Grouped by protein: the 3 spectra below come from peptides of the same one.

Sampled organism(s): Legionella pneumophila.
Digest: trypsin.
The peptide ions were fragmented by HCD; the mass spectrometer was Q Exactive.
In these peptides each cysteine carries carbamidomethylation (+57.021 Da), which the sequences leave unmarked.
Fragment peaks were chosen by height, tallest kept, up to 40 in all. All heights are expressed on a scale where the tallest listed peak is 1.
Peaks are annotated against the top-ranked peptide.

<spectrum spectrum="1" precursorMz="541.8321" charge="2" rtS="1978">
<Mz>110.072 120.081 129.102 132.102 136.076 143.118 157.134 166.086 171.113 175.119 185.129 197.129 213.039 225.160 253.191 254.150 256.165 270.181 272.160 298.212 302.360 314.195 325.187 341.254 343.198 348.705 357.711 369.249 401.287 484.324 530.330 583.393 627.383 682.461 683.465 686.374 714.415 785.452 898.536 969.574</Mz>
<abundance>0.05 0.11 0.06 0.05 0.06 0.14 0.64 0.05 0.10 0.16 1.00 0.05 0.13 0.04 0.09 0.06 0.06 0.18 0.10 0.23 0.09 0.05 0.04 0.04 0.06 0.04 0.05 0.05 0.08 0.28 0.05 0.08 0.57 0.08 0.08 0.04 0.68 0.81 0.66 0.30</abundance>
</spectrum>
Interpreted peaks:
175.119 y1 +R
401.287 y3 +LI
530.330 y4 +E
627.383 y5 +P
314.195 y5^2+
714.415 y6 +S
357.711 y6^2+
785.452 y7 +A
898.536 y8 +L
969.574 y9 +A
185.129 b2 +IA
298.212 b3 +L
369.249 b4 +A
348.705 y6-H2O^2+
157.134 a2
341.254 a4
254.150 LAS-H2O internal
256.165 ALA internal
272.160 LAS internal
343.198 ALAS internal
Top candidate: IALASPELIR
Match confidence: very high

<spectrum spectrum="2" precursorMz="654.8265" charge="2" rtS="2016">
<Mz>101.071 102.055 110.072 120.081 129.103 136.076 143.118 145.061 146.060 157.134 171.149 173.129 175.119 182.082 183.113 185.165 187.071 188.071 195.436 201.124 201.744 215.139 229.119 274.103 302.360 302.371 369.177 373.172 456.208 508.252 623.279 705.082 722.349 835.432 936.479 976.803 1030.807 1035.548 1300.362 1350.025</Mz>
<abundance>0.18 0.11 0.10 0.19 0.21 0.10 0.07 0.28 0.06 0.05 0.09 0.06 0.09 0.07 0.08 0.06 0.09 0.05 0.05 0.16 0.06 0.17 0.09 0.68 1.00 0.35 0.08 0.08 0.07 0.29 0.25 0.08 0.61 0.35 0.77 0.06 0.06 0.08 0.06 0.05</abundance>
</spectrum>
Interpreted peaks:
175.119 y1 +R
508.252 y4 +EFG
623.279 y5 +D
722.349 y6 +V
835.432 y7 +I
936.479 y8 +T
1035.548 y9 +V
145.061 b2 +SG
274.103 b3 +E
373.172 b4 +V
456.208 b5-H2O
173.129 VT-CO internal
183.113 VT-H2O internal
187.071 GE internal
201.124 VT internal
215.139 TI internal
229.119 EV internal
102.055 immonium E
120.081 immonium F
Top candidate: SGEVTIVDEFGR
Match confidence: very high

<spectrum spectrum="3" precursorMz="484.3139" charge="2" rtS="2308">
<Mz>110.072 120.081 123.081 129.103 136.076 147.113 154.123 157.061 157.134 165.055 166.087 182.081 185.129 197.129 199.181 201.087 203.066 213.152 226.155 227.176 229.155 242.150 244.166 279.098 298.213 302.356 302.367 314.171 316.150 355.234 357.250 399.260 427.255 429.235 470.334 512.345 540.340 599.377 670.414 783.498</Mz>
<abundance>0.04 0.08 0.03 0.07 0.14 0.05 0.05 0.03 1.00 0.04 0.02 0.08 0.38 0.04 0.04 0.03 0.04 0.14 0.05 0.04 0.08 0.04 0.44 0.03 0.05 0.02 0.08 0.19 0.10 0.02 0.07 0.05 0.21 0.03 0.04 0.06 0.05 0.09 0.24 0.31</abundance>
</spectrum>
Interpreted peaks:
147.113 y1 +K
244.166 y2 +P
357.250 y3 +L
470.334 y4 +I
599.377 y5 +E
670.414 y6 +A
783.498 y7 +L
185.129 b2 +AI
298.213 b3 +L
129.103 y1-H2O
226.155 y2-H2O
157.134 a2
199.181 IL-CO internal
201.087 AE internal
227.176 IL internal
314.171 LAE internal
427.255 ILAE internal
Top candidate: AILAEILPK
Match confidence: very high

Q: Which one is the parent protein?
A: DNA-directed RNA polymerase subunit beta' (rpoC, Q5ZYP9).

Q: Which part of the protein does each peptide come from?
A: IALASPELIR (22-31), AILAEILPK (571-579), SGEVTIVDEFGR (973-984).

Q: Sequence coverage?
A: Coverage by residue: 31 of 1401 (2%).